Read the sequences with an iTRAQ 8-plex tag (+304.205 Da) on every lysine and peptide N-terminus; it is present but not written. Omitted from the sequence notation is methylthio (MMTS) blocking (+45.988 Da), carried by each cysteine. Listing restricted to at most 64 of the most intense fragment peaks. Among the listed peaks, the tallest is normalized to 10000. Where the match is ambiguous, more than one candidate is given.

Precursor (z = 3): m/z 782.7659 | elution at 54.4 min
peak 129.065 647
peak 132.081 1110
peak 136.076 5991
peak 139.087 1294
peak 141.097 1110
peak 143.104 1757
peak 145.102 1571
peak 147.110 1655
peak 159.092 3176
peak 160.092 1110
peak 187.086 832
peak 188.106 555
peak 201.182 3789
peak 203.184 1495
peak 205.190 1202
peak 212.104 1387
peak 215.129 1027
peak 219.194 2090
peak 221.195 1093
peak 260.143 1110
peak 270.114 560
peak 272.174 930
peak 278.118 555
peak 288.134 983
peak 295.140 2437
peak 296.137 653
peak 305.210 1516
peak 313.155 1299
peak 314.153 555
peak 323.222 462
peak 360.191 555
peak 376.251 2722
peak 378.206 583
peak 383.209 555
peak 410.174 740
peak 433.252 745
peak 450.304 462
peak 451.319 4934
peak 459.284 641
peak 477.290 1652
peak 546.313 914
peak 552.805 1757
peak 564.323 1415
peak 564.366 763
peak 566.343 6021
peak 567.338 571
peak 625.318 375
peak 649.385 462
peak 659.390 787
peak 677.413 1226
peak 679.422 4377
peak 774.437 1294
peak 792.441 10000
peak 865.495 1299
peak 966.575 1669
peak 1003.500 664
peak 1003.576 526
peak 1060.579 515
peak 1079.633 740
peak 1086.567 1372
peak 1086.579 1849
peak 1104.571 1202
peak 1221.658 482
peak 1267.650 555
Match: ATSIDPNTYITWIDK
Confidence: 99%
Molecular formula: C93[13C]14H168N24[15N]2O32; Matched intensity: 58%; Backbone bonds with an ion: 12 of 14; Measured neutral mass: 2345.276 Da
Explained peaks: immonium Y (136.076); immonium W (159.092); internal PN (212.104); internal TW (288.134); whole tag (305.210); b1 (376.251); y4(2+) (433.252); y1 (451.319); b2-H2O (459.284); b2 (477.290); b3-H2O (546.313); b3 (564.323); y2 (566.343); b4-H2O (659.390); b4 (677.413); y3 (679.422); b5-H2O (774.437); b5 (792.441); y4 (865.495); y5 (966.575); y6 (1079.633); b8-H2O (1086.579); b8 (1104.571); b9 (1267.650)

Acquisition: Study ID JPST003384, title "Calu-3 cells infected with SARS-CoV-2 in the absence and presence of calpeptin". The material is from Homo sapiens. Sample details: strain: Calu-3; material: cells. The digestion used trypsin. Data acquired on TripleTOF 5600.